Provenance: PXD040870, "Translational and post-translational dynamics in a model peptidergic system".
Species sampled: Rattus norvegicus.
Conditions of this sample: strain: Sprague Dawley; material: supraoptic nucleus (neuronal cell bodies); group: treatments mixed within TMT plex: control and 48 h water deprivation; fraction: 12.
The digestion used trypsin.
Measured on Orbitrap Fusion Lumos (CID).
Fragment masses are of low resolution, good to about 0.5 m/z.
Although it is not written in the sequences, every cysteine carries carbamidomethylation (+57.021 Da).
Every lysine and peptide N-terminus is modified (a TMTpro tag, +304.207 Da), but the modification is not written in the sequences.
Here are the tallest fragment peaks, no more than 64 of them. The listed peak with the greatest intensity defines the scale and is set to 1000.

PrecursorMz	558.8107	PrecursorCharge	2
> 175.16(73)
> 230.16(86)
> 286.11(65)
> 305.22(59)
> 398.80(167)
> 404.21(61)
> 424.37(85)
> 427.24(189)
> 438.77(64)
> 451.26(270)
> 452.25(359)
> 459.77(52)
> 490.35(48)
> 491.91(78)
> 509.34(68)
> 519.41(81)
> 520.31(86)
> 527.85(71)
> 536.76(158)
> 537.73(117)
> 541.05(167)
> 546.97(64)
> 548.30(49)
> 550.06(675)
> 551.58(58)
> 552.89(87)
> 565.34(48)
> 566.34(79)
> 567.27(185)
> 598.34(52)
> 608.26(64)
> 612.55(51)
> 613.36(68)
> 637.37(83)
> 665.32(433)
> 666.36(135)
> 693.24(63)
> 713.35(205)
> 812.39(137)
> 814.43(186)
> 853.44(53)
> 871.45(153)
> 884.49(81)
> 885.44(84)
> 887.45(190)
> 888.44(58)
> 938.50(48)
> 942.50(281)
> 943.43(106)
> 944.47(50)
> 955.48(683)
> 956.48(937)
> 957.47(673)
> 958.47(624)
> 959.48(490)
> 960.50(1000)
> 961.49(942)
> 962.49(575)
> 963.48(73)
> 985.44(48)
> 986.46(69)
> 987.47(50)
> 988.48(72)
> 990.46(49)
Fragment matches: 175.16 y1+, 286.11 y3-NH3+, 404.21 y4+, 424.37 a1+, 452.25 b1+, 509.34 b2+, 548.30 b3-H2O+, 550.06 precursor-H2O++, 566.34 b3+, 608.26 y6+, 665.32 y7+, 666.36 y7+ isotope, 713.35 b4+, 814.43 b5+, 853.44 b6-H2O+, 871.45 b6+, 942.50 b7+, 943.43 b7+ isotope
Top candidate: FGGFTGAR
Confidence in the match: 0.99
Competing matches: none
Theoretical neutral mass: 1115.6048 Da
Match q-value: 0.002
Protein: Prepronociceptin (Pnoc, Q62923)
Residues: 135-142
Species: Rattus norvegicus
Measured neutral mass: 1115.607 Da
Order not shown by the fragments: none